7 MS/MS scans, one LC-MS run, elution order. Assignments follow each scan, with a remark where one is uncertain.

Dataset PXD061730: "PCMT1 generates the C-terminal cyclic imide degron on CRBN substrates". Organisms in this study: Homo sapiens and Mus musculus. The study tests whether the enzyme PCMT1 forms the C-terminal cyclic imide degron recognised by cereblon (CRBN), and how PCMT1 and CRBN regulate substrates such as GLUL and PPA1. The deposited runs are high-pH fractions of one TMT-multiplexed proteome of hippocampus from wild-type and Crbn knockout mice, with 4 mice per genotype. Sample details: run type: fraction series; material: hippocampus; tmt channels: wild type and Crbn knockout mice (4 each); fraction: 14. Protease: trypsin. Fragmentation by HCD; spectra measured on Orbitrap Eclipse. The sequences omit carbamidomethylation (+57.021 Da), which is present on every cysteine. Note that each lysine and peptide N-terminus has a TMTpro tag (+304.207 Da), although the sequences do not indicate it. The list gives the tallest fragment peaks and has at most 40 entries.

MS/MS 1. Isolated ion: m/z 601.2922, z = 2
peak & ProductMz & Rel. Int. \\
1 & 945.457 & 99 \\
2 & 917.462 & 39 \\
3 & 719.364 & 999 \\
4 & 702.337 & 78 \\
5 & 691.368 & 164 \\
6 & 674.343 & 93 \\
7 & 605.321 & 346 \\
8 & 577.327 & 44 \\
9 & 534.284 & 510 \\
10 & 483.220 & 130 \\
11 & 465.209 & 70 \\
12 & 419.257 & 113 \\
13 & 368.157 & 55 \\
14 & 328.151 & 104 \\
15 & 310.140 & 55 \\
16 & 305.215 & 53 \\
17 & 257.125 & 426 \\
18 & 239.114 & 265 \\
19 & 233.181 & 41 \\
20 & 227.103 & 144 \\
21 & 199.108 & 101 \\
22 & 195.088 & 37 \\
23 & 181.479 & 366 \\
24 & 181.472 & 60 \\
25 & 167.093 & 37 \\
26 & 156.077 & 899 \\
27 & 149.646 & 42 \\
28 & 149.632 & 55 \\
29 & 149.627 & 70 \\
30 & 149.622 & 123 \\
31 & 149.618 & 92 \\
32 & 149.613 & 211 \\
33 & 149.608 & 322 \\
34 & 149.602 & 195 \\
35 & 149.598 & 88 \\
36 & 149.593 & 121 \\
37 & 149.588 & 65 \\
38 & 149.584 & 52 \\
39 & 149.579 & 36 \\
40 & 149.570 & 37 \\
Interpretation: NDANPETH
ID confidence: 99%
Modified residues: only the fixed ones; Matched intensity: 69%; Stretches of unproven order: P5-E6
Peak labels: 156.077 -> y1 | 257.125 -> y2 | 483.220 -> y4 | 419.257 -> b1 | 534.284 -> b2 | 605.321 -> b3 | 719.364 -> b4 | 945.457 -> b6 | 239.114 -> y2-H2O | 368.157 -> y3-H2O | 465.209 -> y4-H2O | 702.337 -> b4-NH3 | 577.327 -> a3 | 691.368 -> a4 | 917.462 -> a6 | 199.108 -> int(PE-CO) | 227.103 -> int(PE) | 310.140 -> int(PET-H2O) | 328.151 -> int(PET) | 305.215 -> whole tag

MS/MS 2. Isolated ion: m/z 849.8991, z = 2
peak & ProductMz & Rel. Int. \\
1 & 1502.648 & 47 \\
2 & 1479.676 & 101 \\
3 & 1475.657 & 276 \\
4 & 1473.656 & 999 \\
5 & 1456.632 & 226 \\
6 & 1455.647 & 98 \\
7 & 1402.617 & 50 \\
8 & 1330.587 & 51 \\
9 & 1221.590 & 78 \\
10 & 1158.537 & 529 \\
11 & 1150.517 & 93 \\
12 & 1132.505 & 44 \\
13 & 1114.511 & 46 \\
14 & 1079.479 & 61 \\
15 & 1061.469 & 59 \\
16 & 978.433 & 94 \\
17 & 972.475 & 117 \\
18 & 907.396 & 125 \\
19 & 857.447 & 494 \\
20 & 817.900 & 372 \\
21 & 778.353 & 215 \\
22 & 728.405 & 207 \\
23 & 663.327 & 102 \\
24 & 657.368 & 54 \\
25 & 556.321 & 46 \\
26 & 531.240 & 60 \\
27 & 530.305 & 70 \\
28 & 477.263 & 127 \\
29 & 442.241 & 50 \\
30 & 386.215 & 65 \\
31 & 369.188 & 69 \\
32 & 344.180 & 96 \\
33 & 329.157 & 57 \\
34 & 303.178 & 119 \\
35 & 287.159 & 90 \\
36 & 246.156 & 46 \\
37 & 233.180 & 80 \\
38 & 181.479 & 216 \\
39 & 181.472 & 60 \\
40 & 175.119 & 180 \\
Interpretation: GDGEDEATAVM[+15.9949]GAR
ID confidence: 99%
Modified residues: oxidation on M11; Matched intensity: 53%; Stretches of unproven order: G1-D2, G3-E4, V10-M11
Peak labels: 175.119 -> y1 | 246.156 -> y2 | 303.178 -> y3 | 477.263 -> b2 | 663.327 -> b4 | 778.353 -> b5 | 907.396 -> b6 | 978.433 -> b7 | 1079.479 -> b8 | 1150.517 -> b9 | 386.215 -> y4-CH4SO | 556.321 -> y6-CH4SO | 657.368 -> y7-CH4SO | 728.405 -> y8-CH4SO | 857.447 -> y9-CH4SO | 972.475 -> y10-CH4SO | 1158.537 -> y12-CH4SO | 1061.469 -> b8-H2O | 1132.505 -> b9-H2O | 817.900 -> precursor-CH4SO++

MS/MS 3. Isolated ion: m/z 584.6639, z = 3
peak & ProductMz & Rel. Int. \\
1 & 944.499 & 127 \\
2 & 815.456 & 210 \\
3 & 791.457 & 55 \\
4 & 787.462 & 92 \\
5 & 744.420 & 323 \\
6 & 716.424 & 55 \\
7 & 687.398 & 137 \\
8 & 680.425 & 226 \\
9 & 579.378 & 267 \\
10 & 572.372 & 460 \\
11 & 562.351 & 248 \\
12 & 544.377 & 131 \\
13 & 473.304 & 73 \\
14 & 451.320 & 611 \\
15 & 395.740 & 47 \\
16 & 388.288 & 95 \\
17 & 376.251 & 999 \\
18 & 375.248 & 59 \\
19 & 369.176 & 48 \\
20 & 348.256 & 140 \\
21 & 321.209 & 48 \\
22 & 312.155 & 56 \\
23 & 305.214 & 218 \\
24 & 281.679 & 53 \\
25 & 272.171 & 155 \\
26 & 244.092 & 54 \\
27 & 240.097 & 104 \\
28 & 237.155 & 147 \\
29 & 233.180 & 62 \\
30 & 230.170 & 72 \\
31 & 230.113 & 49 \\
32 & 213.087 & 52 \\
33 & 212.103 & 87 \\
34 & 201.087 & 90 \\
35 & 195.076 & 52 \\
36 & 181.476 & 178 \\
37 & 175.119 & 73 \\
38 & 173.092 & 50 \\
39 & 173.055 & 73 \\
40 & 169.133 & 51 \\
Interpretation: APVN[+0.9840]GAEQTQK
ID confidence: 99%
Modified residues: deamidation on N4; Matched intensity: 81%; Stretches of unproven order: none
Peak labels: 451.320 -> y1 | 579.378 -> y2 | 680.425 -> y3 | 376.251 -> b1 | 473.304 -> b2 | 572.372 -> b3 | 687.398 -> b4 | 744.420 -> b5 | 815.456 -> b6 | 944.499 -> b7 | 562.351 -> y2-NH3 | 281.679 -> y2-NH3++ | 791.457 -> y4-NH3 | 395.740 -> y4-H2O++ | 348.256 -> a1 | 544.377 -> a3 | 716.424 -> a5 | 787.462 -> a6 | 173.055 -> int(N[+0.9840]G) | 173.092 -> int(AE-CO) | 201.087 -> int(AE) | 212.103 -> int(QT-H2O) | 230.113 -> int(QT) | 244.092 -> int(N[+0.9840]GA) | 312.155 -> int(PVN[+0.9840]) | 369.176 -> int(PVN[+0.9840]G) | 305.214 -> whole tag

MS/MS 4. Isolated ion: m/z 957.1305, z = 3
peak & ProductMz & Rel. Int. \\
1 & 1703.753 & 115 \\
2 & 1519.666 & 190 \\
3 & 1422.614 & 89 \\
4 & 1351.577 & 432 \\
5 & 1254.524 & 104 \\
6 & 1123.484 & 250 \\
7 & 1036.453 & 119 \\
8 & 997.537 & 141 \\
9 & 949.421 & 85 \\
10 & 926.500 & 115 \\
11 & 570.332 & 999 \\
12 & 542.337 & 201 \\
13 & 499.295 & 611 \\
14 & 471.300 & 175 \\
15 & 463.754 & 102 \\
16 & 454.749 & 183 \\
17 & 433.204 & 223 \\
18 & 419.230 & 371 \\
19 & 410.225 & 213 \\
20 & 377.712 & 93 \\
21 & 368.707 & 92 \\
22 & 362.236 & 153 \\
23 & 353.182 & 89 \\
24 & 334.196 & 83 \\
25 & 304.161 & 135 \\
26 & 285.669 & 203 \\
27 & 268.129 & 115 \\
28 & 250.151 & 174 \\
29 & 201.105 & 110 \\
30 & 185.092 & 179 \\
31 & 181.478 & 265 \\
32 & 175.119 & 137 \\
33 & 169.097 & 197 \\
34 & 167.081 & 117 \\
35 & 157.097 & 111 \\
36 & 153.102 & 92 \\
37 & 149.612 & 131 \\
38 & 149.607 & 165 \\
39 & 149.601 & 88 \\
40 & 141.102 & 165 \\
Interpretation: GHAPSTAAPAPSPAPMSSSVQSDEER as its M+1 isotope
ID confidence: 99%
Modified residues: only the fixed ones; Matched intensity: 85%; Stretches of unproven order: T6-A7, P9-A10, P11-S12, S19-D23
Peak labels: 175.119 -> y1 | 304.161 -> y2 | 433.204 -> y3 | 949.421 -> y8 | 1036.453 -> y9 | 1123.484 -> y10 | 1254.524 -> y11 | 1351.577 -> y12 | 1422.614 -> y13 | 1519.666 -> y14 | 1703.753 -> y16 | 362.236 -> b1 | 499.295 -> b2 | 250.151 -> b2++ | 570.332 -> b3 | 285.669 -> b3++ | 334.196 -> b4++ | 377.712 -> b5++ | 926.500 -> b7 | 463.754 -> b7++ | 997.537 -> b8 | 368.707 -> b5-H2O++ | 419.230 -> b6-H2O++ | 454.749 -> b7-H2O++ | 471.300 -> a2 | 542.337 -> a3 | 141.102 -> int(AP-CO) | 157.097 -> int(PS-CO) | 167.081 -> int(PS-H2O) | 169.097 -> int(AP) | 185.092 -> int(PS) | 353.182 -> int(PAPS)

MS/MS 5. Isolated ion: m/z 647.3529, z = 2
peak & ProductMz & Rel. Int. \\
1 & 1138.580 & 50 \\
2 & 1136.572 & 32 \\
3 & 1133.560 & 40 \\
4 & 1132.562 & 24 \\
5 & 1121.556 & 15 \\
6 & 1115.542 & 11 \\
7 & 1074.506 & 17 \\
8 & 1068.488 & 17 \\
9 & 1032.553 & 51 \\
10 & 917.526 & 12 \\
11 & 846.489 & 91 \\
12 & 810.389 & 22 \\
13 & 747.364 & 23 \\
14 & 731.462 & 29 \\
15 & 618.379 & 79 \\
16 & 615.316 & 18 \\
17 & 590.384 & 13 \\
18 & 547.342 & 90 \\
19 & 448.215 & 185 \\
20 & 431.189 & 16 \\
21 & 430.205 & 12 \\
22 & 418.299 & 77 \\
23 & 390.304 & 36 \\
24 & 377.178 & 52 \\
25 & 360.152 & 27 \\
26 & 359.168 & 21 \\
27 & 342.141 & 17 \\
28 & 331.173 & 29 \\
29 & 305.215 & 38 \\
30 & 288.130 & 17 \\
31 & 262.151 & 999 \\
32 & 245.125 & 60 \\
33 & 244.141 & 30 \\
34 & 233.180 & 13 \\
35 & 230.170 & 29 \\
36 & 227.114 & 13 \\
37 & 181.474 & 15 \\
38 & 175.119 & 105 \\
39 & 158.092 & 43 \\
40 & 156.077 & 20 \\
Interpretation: LEALDAN[+0.9840]SR
ID confidence: 99%
Modified residues: deamidation on N7; Matched intensity: 84%; Stretches of unproven order: none
Peak labels: 175.119 -> y1 | 262.151 -> y2 | 377.178 -> y3 | 448.215 -> y4 | 747.364 -> y7 | 418.299 -> b1 | 547.342 -> b2 | 618.379 -> b3 | 731.462 -> b4 | 846.489 -> b5 | 917.526 -> b6 | 1032.553 -> b7 | 158.092 -> y1-NH3 | 244.141 -> y2-H2O | 245.125 -> y2-NH3 | 359.168 -> y3-H2O | 360.152 -> y3-NH3 | 430.205 -> y4-H2O | 431.189 -> y4-NH3 | 390.304 -> a1 | 590.384 -> a3 | 305.215 -> whole tag

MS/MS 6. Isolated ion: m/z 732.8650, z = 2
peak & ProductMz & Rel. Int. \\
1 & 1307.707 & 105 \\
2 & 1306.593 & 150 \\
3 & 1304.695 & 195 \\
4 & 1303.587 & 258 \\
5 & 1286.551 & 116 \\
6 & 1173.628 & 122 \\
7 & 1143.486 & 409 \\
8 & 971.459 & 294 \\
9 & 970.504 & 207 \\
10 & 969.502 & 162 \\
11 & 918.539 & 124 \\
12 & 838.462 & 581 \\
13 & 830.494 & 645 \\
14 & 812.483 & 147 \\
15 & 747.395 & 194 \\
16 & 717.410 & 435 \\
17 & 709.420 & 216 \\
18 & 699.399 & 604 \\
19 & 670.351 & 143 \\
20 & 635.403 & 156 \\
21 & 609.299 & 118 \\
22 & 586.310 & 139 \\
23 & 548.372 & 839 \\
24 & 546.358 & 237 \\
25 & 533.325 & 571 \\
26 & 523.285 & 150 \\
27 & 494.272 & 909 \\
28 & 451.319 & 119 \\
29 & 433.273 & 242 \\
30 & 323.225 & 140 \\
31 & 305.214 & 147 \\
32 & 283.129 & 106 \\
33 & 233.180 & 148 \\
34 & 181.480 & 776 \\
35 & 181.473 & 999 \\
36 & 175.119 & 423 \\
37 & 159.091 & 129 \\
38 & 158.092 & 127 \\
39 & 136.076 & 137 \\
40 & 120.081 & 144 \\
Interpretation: W[+31.9898]FWDFATR
ID confidence: 90%
Modified residues: dioxidation on W1; Matched intensity: 22%; Stretches of unproven order: F5-T7
Peak labels: 175.119 -> y1 | 494.272 -> y4 | 609.299 -> y5 | 523.285 -> b1 | 670.351 -> b2 | 971.459 -> b4 | 158.092 -> y1-NH3 | 120.081 -> immonium F | 159.091 -> immonium W | 305.214 -> whole tag

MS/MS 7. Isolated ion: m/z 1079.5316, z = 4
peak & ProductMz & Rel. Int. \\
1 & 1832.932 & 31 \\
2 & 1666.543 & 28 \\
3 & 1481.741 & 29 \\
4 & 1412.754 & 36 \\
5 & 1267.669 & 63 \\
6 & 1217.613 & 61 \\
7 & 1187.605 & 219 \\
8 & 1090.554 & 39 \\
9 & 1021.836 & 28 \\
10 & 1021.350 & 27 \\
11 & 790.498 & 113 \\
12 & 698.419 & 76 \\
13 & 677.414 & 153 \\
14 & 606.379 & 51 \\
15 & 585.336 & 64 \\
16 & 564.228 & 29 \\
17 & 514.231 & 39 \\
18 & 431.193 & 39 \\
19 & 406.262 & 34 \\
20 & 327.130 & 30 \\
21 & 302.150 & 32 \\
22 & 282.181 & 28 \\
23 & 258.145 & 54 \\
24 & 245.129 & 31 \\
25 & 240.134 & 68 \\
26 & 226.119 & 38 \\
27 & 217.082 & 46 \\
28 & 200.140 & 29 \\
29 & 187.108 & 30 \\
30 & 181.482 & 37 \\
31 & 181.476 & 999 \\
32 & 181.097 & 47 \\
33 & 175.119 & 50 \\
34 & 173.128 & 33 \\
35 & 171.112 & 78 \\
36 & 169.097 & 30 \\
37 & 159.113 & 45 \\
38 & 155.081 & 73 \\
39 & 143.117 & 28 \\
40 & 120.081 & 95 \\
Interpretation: TLSAISSSTDPTSYDGFGPFMP[+15.9949]GFDIIPYNDLPALER as its M+3 isotope
ID confidence: 50%
Other possibilities: TLSAISSSTDPTSYDGFGPFM[+15.9949]PGFDIIPYNDLPALER as its M+3 isotope, probability 25%; TLSAISSSTDP[+15.9949]TSYDGFGPFMPGFDIIPYNDLPALER as its M+3 isotope, probability 5%; none of these, probability 20%
Localization is not certain.
Peak labels, taking the likeliest candidate: 175.119 -> y1 | 585.336 -> y5 | 698.419 -> y6 | 1090.554 -> y9 | 1187.605 -> y10 | 406.262 -> b1 | 606.379 -> b3 | 677.414 -> b4 | 790.498 -> b5 | 1267.669 -> b10 | 282.181 -> int(LPA) | 302.150 -> int(FGP) | 564.228 -> int(PTSYD) | 120.081 -> immonium F